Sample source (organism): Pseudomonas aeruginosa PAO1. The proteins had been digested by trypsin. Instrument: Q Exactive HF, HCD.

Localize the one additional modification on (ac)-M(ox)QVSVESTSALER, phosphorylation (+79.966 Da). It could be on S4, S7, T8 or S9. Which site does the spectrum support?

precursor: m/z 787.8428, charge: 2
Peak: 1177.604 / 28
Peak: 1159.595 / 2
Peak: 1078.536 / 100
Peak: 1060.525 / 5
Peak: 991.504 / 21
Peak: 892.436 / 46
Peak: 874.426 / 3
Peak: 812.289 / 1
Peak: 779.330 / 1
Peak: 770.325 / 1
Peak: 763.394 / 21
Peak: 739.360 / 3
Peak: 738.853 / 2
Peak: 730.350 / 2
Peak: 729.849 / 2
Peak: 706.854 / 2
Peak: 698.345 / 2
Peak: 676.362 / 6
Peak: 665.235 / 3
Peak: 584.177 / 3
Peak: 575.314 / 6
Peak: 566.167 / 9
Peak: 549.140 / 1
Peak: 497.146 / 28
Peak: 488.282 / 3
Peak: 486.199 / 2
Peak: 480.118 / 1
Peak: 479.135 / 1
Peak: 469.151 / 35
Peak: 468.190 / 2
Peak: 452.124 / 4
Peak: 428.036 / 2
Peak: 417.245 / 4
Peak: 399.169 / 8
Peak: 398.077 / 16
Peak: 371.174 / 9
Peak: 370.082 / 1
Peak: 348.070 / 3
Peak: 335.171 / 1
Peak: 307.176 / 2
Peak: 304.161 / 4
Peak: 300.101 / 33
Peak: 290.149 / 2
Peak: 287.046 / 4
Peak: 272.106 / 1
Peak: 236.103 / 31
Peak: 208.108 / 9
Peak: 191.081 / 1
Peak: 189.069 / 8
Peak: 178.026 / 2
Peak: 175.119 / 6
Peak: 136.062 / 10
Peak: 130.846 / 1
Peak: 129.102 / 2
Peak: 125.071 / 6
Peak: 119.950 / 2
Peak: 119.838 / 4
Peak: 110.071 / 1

S4 carries the modification: (ac)-M(ox)QVS(ph)VESTSALER. There is a fit between y7 at 763.394, y8 at 892.436 and y9 at 991.504 and S4, and none between y7 at 763.394, y8 at 892.436 and y9 at 991.504 and S7. The ions y7 at 763.394, y8 at 892.436 and y9 at 991.504 fit S4 and not T8. Supporting ion data: y7 at 763.394, y8 at 892.436 and y9 at 991.504. Fit: S4, not S9.

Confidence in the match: 99%
Labelled peaks:
y1 175.119
y2 304.161
y3 417.245
y4 488.282
y5 575.314
y6 676.362
y7 763.394
y8 892.436
y9 991.504
b4 584.177
b6 812.289
y8-H2O 874.426
y10-H3PO4 1060.525
y11-H3PO4 1159.595
b2-H2O 300.101
b3-H2O 399.169
b4-H3PO4 486.199
b4-H2O 566.167
b5-H2O 665.235
p-H3PO4^2 738.853
p-NH3^2 779.330
p-H3PO4^2 13C 739.360